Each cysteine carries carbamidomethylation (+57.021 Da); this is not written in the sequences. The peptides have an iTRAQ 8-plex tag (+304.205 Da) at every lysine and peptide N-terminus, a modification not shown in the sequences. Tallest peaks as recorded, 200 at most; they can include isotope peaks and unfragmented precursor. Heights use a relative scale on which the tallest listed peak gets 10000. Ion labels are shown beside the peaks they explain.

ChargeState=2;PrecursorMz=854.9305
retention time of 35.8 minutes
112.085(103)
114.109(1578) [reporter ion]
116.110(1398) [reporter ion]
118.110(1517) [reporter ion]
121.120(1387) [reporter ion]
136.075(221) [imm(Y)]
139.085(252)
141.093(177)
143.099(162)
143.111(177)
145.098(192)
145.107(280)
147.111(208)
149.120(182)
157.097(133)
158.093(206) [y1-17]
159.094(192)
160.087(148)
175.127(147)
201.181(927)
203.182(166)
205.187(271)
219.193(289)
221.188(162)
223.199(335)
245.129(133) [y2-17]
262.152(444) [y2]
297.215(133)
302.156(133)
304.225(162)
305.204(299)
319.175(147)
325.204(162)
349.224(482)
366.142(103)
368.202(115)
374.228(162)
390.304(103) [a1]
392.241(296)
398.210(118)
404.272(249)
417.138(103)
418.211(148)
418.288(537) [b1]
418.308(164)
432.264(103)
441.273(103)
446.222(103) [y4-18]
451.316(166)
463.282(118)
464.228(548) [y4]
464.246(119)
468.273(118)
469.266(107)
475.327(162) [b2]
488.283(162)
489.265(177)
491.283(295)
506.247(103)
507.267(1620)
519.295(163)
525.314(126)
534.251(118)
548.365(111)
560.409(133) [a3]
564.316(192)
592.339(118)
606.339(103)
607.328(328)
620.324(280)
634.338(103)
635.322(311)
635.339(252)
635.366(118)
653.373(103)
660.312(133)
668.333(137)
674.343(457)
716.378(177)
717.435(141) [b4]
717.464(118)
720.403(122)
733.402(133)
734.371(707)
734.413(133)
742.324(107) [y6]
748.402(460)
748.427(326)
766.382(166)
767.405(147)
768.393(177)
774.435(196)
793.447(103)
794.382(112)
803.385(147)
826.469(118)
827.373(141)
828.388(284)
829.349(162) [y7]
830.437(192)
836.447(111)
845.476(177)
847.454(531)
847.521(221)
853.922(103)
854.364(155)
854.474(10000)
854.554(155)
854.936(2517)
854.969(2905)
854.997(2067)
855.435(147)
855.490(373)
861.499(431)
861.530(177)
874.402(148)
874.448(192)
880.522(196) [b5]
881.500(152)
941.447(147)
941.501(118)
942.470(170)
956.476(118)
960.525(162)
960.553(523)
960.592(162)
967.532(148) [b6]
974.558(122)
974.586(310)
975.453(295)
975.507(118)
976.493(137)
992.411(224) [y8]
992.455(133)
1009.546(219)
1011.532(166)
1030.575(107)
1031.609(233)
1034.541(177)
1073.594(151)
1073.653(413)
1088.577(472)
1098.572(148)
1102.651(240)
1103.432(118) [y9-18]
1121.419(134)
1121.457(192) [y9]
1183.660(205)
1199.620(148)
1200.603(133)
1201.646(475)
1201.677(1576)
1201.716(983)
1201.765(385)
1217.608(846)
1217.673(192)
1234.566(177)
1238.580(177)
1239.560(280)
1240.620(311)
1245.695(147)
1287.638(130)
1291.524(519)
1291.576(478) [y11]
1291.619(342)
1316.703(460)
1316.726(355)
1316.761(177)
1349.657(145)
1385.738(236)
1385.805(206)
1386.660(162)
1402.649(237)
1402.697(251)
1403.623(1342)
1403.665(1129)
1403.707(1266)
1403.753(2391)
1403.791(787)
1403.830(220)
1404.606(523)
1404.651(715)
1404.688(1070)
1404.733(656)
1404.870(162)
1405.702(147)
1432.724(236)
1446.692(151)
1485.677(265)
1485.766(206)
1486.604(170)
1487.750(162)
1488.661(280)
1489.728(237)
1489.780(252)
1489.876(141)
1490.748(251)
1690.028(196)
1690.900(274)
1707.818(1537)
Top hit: LGLEYSYDMASR, fairly high, 90%
PTMs: only the fixed ones | Precursor error: +1.2 ppm | Share of listed intensity explained: 13% | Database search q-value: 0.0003 | Protein: Phospholipase B-like (PLBD1, A0ABI7ZFE1) | Protein positions: 440-451 | Precursor neutral mass: 1707.846 Da | Stretches of unproven order: Y7-D8, M9-A10, S11-R12

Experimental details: The specimen is from Felis catus. Recorded for this sample: time: 7 days post-infection. Digestion protease: trypsin. The experiment used TripleTOF 5600 as its mass spectrometer.